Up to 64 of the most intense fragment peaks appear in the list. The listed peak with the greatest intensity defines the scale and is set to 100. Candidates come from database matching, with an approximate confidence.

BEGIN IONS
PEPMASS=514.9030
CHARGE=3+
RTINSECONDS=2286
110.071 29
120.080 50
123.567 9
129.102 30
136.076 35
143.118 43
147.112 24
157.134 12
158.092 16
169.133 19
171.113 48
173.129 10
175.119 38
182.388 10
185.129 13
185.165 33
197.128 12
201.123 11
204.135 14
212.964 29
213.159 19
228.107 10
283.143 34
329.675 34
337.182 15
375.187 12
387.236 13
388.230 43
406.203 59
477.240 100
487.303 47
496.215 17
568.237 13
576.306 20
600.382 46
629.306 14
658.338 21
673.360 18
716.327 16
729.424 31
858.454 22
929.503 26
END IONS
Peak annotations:
mz,ion
120.080,imm(F)
136.076,imm(Y)
158.092,y1-NH3
175.119,y1
283.143,a2
337.182,y7(2+)
406.203,y4
477.240,y5
568.237,b4
576.306,y6
673.360,y7
Assignment: FYEQMNGPVAGSSR
Reliability: fairly high, 90%
Mods: none | Monoisotopic mass: 1541.6933 Da | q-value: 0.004 | Observed mass: 1541.687 Da
Likely also present: VAEELVAAAR, charge 2, m/z 514.79; its peaks: b2 171.113, y4 388.230, y6 600.382, y7 729.424, y9 929.503

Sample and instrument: Sample species: Bos taurus. Sample details: strain: German Holstein; material: kidney cortex and medulla; medium: total mixed ration, 15% crude protein. Enzyme used for proteolysis: trypsin. Instrument | Q Exactive HF.